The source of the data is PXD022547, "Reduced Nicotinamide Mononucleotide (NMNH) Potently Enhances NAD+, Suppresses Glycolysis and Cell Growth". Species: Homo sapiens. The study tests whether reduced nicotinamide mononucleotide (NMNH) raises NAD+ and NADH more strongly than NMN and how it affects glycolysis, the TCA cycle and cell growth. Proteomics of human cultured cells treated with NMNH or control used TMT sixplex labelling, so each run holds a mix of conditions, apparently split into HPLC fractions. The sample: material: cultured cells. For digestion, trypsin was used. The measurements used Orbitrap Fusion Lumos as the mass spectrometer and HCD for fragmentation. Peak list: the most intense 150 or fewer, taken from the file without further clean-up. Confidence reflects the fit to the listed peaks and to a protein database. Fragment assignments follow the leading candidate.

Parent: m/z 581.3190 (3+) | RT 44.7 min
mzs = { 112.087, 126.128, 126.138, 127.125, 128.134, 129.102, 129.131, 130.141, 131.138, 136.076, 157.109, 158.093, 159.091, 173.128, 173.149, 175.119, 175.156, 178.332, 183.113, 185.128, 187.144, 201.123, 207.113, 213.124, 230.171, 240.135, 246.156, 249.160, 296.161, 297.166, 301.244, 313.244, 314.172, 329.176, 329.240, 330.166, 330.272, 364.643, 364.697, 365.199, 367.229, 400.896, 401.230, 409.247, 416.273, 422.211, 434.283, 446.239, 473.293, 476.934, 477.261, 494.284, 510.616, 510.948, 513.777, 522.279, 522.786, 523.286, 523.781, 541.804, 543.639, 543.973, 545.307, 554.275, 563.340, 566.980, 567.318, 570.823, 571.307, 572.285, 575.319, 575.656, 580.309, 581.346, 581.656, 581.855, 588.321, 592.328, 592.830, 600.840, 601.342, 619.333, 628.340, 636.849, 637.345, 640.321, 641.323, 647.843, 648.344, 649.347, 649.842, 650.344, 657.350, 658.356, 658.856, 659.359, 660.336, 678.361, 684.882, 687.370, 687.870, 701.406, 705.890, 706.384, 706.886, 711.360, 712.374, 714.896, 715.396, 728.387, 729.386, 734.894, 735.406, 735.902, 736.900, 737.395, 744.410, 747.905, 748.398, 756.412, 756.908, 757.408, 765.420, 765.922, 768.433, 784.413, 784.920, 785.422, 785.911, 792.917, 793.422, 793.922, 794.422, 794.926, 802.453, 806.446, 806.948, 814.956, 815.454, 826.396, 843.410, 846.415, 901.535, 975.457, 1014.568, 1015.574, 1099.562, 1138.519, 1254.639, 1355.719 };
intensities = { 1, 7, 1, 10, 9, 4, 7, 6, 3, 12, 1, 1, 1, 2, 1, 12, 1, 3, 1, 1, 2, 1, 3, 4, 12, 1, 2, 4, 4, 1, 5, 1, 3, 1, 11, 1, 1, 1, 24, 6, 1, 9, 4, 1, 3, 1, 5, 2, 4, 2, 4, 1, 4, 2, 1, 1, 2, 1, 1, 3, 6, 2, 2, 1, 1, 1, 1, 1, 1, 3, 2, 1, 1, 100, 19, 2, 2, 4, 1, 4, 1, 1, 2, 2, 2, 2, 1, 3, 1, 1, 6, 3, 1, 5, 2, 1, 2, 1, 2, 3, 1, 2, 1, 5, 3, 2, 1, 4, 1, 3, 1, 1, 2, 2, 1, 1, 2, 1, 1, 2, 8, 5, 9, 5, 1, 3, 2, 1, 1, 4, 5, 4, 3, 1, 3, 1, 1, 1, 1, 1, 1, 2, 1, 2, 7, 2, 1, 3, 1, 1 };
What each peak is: y1 (175.119), y3 (494.284), y4 (657.350), y4²⁺ (329.176), y5 (728.387), y5²⁺ (364.697), y6 (843.410), y6²⁺ (422.211), y7²⁺ (600.840), y8²⁺ (658.356), y9²⁺ (714.896), y9³⁺ (476.934), y10²⁺ (765.420), y10³⁺ (510.616), y11²⁺ (814.956), y11³⁺ (543.639), b2 (213.124), b3 (314.172), b7 (1014.568), b11²⁺ (784.413), y1-H2O (157.109), y1-NH3 (158.093), y3-NH3 (477.261), y4-NH3 (640.321), y5-NH3 (711.360), y6-NH3 (826.396), y7-NH3²⁺ (592.328), y8-NH3²⁺ (649.842), y9-H2O²⁺ (705.890), y9-NH3²⁺ (706.384), y10-H2O²⁺ (756.412), y10-NH3²⁺ (756.908), y11-NH3²⁺ (806.446), b3-H2O (296.161), b4-H2O (409.247), a2 (185.128), p-H2O³⁺ (575.319), int(VT-CO) (173.128), int(VT-H2O) (183.113), int(VT) (201.123), int(TLD) (330.166), int(DK[TMT6plex]) (473.293), int(AYYR) (554.275), int(DK[TMT6plex]D) (588.321), int(DK[TMT6plex]DA) (659.359), int(LDK[TMT6plex]D) (701.406), imm(R-NH3) (112.087), imm(Y) (136.076), cleaved tag (230.171), reporter ion (126.128), reporter ion (127.125), reporter ion (128.134), reporter ion (129.131), reporter ion (130.141), reporter ion (131.138), b3-H2O M+1 (297.166), y5²⁺ M+1 (365.199), y10³⁺ M+1 (510.948), y11³⁺ M+1 (543.973), p-H2O³⁺ M+1 (575.656), y7-NH3²⁺ M+1 (592.830), y7²⁺ M+1 (601.342), y4-NH3 M+1 (641.323), y8-NH3²⁺ M+1 (650.344), y8²⁺ M+1 (658.856), y9-NH3²⁺ M+1 (706.886), y9²⁺ M+1 (715.396), y5 M+1 (729.386), y10-NH3²⁺ M+1 (757.408), y10²⁺ M+1 (765.922), b11²⁺ M+1 (784.920), b11²⁺ M+2 (785.422), y11-NH3²⁺ M+1 (806.948), y11²⁺ M+1 (815.454), b7 M+1 (1015.574)
Best match: [Acetyl]-AVTLDK[TMT6plex]DAYYRR, probability 99%
Formula: C75[13C]4H125N20[15N]O23; Error: -0.6 ppm; Matched intensity: 49%; Protein's organism: Homo sapiens; Stretches of unproven order: Y10-R11